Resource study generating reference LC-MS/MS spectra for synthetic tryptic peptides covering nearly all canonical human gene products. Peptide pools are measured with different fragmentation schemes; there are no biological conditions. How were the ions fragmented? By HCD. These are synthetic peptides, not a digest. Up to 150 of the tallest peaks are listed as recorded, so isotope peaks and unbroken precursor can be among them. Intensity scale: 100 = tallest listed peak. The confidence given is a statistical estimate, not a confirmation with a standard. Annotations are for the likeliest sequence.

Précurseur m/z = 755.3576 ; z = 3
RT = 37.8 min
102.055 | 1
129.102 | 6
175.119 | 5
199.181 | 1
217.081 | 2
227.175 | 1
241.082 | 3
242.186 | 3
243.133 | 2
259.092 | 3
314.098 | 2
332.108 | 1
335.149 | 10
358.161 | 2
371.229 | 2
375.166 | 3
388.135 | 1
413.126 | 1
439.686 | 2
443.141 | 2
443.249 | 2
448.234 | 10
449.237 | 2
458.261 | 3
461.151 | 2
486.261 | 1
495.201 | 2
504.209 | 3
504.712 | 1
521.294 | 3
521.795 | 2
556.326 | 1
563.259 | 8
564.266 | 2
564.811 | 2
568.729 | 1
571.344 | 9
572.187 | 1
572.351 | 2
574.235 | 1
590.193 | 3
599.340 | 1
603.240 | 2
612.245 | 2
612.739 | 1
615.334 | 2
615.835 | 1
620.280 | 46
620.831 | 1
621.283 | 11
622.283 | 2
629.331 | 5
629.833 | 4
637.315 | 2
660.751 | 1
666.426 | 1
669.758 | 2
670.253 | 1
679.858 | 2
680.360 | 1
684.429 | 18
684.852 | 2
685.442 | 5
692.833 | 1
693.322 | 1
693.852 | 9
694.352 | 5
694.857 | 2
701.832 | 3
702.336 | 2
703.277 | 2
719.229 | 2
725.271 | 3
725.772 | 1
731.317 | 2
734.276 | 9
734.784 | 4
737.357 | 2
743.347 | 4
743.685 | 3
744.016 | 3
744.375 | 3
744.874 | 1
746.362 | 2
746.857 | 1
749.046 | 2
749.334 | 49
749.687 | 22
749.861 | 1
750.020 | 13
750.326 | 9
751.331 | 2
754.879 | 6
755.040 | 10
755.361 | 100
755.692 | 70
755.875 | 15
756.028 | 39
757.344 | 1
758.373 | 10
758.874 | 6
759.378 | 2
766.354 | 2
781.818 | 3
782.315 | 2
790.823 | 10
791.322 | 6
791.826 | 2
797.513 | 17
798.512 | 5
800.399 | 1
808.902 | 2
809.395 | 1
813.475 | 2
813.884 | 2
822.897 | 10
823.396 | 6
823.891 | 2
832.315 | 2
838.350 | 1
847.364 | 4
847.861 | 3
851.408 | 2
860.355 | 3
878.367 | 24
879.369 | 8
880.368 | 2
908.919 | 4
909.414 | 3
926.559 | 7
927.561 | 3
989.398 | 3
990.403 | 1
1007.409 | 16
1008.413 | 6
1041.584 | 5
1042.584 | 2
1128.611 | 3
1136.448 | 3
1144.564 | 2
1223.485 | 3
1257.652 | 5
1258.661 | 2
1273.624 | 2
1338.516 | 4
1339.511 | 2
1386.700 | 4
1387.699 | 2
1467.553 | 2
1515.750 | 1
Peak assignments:
175.119 y1 +R
335.149 y2 +C[+57.0215]
448.234 y3 +L
563.259 y4 +D
620.280 y5 +G
375.166 y6^2+ +E
878.367 y7 +E
439.686 y7^2+
1007.409 y8 +E
504.209 y8^2+
1136.448 y9 +E
568.729 y9^2+
1223.485 y10 +S
612.245 y10^2+
1338.516 y11 +D
669.758 y11^2+
1467.553 y12 +E
734.276 y12^2+
790.823 y13^2+ +L
847.364 y14^2+ +L
242.186 b2 +IK
371.229 b3 +E
458.261 b4 +S
571.344 b5 +L
684.429 b6 +L
797.513 b7 +L
926.559 b8 +E
1041.584 b9 +D
521.294 b9^2+
1128.611 b10 +S
564.811 b10^2+
1257.652 b11 +E
629.331 b11^2+
1386.700 b12 +E
693.852 b12^2+
1515.750 b13 +E
758.373 b13^2+
822.897 b14^2+ +E
851.408 b15^2+ +G
908.919 b16^2+ +D
731.317 y6-18
860.355 y7-18
989.398 y8-18
495.201 y8-18^2+
603.240 y10-18^2+
660.751 y11-18^2+
725.271 y12-18^2+
781.818 y13-18^2+
684.852 b12-18^2+
749.861 b13-17^2+
813.884 b14-18^2+
749.687 parent-17^3+
755.361 parent^3+
199.181 int(LL-28)
217.081 int(ES)
227.175 int(LL)
241.082 int(EE-18)
243.133 int(LE)
259.092 int(EE)
314.098 int(EDS-18)
332.108 int(EDS)
358.161 int(LED)
388.135 int(EEE)
443.249 int(ESLL)
461.151 int(EDSE)
102.055 imm. E
449.237 y3 isotope
504.712 y8^2+ isotope
521.795 b9^2+ isotope
564.266 y4 isotope
572.351 b5 isotope
621.283 y5 isotope
622.283 y5 2nd isotope
629.833 b11^2+ isotope
694.352 b12^2+ isotope
694.857 b12^2+ 2nd isotope
725.772 y12-18^2+ isotope
734.784 y12^2+ isotope
750.020 parent-17^3+ isotope
755.692 parent^3+ isotope
756.028 parent^3+ 2nd isotope
758.874 b13^2+ isotope
759.378 b13^2+ 2nd isotope
782.315 y13-18^2+ isotope
791.322 y13^2+ isotope
791.826 y13^2+ 2nd isotope
798.512 b7 isotope
823.396 b14^2+ isotope
823.891 b14^2+ 2nd isotope
847.861 y14^2+ isotope
879.369 y7 isotope
880.368 y7 2nd isotope
909.414 b16^2+ isotope
927.561 b8 isotope
990.403 y8-18 isotope
1008.413 y8 isotope
1042.584 b9 isotope
1258.661 b11 isotope
1339.511 y11 isotope
1387.699 b12 isotope
Putative peptide: IKESLLLEDSEEEEGDLC[+57.0215]R
Match probability: 0.98
Modified residues: carbamidomethylation on C18
Calculated mass: 2263.0526 Da
Matched intensity: 80%
Bond coverage: 17 of 18
Order not fixed by the main ion series: I1-K2